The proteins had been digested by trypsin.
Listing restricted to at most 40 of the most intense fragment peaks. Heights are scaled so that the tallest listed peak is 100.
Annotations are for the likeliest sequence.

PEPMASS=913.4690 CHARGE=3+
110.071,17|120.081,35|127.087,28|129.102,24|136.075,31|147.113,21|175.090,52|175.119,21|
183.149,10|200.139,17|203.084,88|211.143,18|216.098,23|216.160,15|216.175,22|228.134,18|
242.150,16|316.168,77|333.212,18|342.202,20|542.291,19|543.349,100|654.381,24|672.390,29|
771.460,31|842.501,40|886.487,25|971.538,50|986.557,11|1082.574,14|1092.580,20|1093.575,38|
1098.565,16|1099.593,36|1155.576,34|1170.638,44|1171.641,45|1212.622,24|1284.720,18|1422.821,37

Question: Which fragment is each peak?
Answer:
y1 +K: 147.113
y3 +SV: 333.212
y5 +PL: 543.349
y6 +E: 672.390
y7 +V: 771.460
y8 +A: 842.501
y9 +E: 971.538
y10 +Q: 1099.593
y13 +PLL: 1422.821
y21(2+): 1155.576
b2 +AM: 203.084
b3 +L: 316.168
y1-18: 129.102
y6-18: 654.381
y10-17: 1082.574
a2: 175.090
internal-PL-28: 183.149
internal-PL: 211.143
internal-LQ: 242.150
internal-LLD: 342.202
Imm-H: 110.071

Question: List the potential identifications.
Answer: AMLLDMSVASHC(+57.02)PLLQEAVEPLSVK
Reliability: 99%
Competing matches: none

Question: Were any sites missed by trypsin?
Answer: No missed cleavages.

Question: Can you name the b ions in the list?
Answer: b2 and b3.